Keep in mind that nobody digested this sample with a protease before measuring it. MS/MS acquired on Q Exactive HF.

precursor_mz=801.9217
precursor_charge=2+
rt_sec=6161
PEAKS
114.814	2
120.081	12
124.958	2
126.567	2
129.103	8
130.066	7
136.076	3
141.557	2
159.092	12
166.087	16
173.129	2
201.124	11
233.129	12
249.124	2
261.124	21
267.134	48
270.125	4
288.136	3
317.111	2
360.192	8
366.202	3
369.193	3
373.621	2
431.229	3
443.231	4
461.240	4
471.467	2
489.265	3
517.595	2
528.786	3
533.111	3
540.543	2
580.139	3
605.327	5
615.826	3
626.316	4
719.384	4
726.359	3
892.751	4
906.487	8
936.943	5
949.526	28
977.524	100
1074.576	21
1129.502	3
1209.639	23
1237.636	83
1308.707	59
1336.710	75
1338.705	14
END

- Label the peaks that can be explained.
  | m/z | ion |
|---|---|
| 120.08 | imm. F |
| 136.08 | imm. Y |
| 159.09 | imm. W |
| 166.09 | y1 |
| 173.13 | int TV-CO |
| 201.12 | int TV |
| 233.13 | int PY-CO |
| 249.12 | y2-H2O |
| 261.12 | int PY |
| 267.13 | y2 |
| 270.13 | b2-H2O |
| 288.14 | b2 |
| 360.19 | int PYV |
| 366.20 | y3 |
| 369.19 | b3-H2O |
| 431.23 | int APYV |
| 461.24 | int PYVT |
| 489.27 | b8^2 |
| 528.79 | b9-H2O^2 |
| 626.32 | y5 |
| 719.38 | b12^2 |
| 906.49 | b7 |
| 949.53 | a8 |
| 977.52 | b8 |
| 1074.58 | b9 |
| 1209.64 | a10 |
| 1237.64 | b10 |
| 1308.71 | a11 |
| 1336.71 | b11 |

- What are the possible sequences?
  {"WTVVRTYAPYVTF": "very high"}